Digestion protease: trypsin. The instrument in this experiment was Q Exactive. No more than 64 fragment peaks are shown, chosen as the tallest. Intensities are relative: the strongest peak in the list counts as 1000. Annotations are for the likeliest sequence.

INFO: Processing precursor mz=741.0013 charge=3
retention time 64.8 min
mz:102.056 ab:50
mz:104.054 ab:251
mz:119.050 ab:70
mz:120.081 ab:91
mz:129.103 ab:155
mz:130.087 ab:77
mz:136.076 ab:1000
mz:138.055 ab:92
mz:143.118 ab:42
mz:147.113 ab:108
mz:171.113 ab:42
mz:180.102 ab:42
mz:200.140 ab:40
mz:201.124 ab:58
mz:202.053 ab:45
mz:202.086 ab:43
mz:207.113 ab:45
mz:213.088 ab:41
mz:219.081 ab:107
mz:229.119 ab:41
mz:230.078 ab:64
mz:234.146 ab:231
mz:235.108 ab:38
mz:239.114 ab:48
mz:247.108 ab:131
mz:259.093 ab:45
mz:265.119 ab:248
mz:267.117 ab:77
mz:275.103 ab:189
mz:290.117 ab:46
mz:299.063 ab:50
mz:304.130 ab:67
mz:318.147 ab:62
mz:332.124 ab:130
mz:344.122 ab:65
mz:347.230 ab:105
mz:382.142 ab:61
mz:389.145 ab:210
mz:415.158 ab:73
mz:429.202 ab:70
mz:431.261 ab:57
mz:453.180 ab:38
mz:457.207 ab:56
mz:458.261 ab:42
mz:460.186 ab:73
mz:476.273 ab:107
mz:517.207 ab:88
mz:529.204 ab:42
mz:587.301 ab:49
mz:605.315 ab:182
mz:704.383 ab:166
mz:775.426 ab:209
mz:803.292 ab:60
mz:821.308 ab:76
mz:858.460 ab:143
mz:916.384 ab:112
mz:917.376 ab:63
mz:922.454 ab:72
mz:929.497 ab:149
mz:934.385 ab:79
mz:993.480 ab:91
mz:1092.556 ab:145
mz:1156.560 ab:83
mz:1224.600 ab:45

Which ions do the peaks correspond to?
ion	m/z
y1 +K	147.113
y2 +S	234.146
y3 +L	347.230
y4 +E	476.273
y5 +E	605.315
y6 +V	704.383
y7 +A	775.426
y8 +M(ox)	922.454
y10 +YA	1156.560
b9	821.308
b10 +L	934.385
y1-H2O	129.103
y1-NH3	130.087
y4-H2O	458.261
y5-H2O	587.301
y8-CH4SO	858.460
y9-CH4SO	929.497
y10-CH4SO	1092.556
b2-H2O	275.103
b3-H2O	332.124
b4-H2O	389.145
b5-H2O	460.186
b6-H2O	517.207
b9-H2O	803.292
b10-H2O	916.384
b10-NH3	917.376
a1	102.056
a2	265.119
int(AV-CO)	143.118
int(AV)	171.113
int(LS)	201.124
int(YA-CO)	207.113
int(AM(ox))	219.081
int(VE)	229.119
int(DN)	230.078
int(YA)	235.108
int(EE)	259.093
int(AM(ox)A)	290.117
int(M(ox)AV)	318.147
int(GGDN)	344.122
int(YAM(ox))	382.142
int(AVEE)	429.202
int(YAM(ox)A)	453.180
Imm-M	104.054
Imm-Y	136.076

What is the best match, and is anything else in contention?
#1 EYGGAGGDNLMYAM(ox)AVEELSK - near certain

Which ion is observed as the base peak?
At m/z 136.076: Imm-Y, corresponding to the immonium ion of tyrosine.

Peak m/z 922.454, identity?
That's y8 at m/z 922.454, in other words the last 8 residues (MAVEELSK), charge 1+.

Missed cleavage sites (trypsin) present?
None.